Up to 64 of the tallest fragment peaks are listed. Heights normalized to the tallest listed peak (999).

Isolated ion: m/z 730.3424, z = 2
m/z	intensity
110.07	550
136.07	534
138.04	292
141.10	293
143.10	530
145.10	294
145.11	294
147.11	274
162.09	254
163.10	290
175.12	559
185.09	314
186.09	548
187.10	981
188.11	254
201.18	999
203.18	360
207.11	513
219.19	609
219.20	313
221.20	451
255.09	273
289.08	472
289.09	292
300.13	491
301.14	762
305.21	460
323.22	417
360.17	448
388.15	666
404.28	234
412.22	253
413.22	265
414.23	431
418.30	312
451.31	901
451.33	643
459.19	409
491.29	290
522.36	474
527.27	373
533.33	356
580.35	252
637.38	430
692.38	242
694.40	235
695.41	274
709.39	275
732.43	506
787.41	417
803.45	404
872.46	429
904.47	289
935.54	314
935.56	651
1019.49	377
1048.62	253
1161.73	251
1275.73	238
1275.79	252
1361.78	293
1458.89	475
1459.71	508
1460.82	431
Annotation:
136.07,imm(Y)
289.08,b2
305.21,intact tag
360.17,a3
388.15,b3
451.31,y1
459.19,b4
580.35,y2
692.38,y3-NH3
709.39,y3
872.46,y4
Sequence: (ac)-MDVAEYEEK(itraq8)
Est. probability: 99%
PTMs: acetylation on the N-terminus and an iTRAQ 8-plex tag on K9
Molecular formula: C56[13C]7H98N13[15N]O23S
Theoretical neutral mass: 1458.6855 Da
Mass error: -10.5 ppm
Neutral mass: 1458.670 Da
Stretches of unproven order: M1-D2

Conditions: Taxonomy: Arachis hypogaea. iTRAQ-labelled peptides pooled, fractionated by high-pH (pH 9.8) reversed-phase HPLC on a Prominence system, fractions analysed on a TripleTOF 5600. The sample: run type: fraction series; material: shell; extract: high-pH reversed-phase peptide fraction; itraq channels: mixed treatment conditions. Digestion enzyme: trypsin. Tandem mass spectra were obtained on TripleTOF 5600.